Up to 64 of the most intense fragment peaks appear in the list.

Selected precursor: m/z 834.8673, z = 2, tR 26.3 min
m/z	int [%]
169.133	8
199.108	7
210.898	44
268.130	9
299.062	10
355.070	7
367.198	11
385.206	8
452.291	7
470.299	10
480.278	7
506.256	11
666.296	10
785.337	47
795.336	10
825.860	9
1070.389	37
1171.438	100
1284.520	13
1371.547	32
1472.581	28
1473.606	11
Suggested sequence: VPTSITC[Carbamidomethyl]DEC[Carbamidomethyl]SGSGAK [near certain]
Mods: carbamidomethylation on C7 and carbamidomethylation on C10 | Molecular formula: C65H109N19O28S2 | Theoretical neutral mass: 1667.7131 Da | Precursor mass error: +4.2 ppm | Neutral mass: 1667.720 Da | Residues whose order the peaks leave open: C7-D8, S11-K16
Interpreted peaks: 169.133 a2, 199.108 internal PT, 367.198 b4-18, 385.206 b4, 480.278 b5-18, 506.256 y6, 666.296 y7, 785.337 y15^2, 795.336 y8, 825.860 precursor-18^2, 1070.389 y10, 1171.438 y11, 1284.520 y12, 1371.547 y13, 1472.581 y14

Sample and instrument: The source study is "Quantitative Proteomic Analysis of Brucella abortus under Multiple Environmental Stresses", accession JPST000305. Taxon: Brucella abortus. Recorded for this sample: strain: 104-M; material: cells. The protease here was trypsin. The instrument in this experiment was Q Exactive.